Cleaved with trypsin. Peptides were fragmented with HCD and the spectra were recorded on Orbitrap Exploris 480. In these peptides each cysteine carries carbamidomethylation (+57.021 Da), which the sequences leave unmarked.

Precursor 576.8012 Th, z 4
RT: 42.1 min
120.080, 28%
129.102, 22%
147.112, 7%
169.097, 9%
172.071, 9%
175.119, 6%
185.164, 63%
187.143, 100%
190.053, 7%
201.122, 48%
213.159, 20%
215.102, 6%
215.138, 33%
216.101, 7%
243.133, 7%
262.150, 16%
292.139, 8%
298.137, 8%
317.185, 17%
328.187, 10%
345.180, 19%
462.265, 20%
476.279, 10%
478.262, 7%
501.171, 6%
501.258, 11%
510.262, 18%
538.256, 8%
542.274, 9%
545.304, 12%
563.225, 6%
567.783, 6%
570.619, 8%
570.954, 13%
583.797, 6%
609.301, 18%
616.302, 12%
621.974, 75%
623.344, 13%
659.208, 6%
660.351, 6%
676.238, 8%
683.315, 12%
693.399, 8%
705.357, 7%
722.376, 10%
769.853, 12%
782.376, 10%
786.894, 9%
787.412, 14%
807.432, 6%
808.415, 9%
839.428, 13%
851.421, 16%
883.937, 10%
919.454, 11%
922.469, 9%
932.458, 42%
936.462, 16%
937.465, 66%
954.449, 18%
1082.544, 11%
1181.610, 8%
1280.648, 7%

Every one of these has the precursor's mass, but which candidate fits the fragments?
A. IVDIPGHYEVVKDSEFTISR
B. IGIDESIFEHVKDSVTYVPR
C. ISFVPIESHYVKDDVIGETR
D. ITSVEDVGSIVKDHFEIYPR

Best fit: A

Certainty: 0.99
What each peak is:
| m/z | ion |
|---|---|
| 621.974 | y16+++ |
| 185.164 | a2 |
| 932.458 | y16++ |
| 120.080 | Imm-F |
| 213.159 | b2 |
| 954.449 | y8 |
| 262.150 | y2 |
| 839.428 | y7 |
| 570.954 | y14+++ isotope |
| 623.344 | y5 |
| 683.315 | int(PGHYEV) |
| 1082.544 | y9 |
| 476.279 | y4 |
| 328.187 | b3 |
| 883.937 | y15++ |
| 786.894 | y13++ |
| 1181.610 | y10 |
| 292.139 | int(PGH) |
| 570.619 | y14+++ |
| 705.357 | y12++ |
| 175.119 | y1 |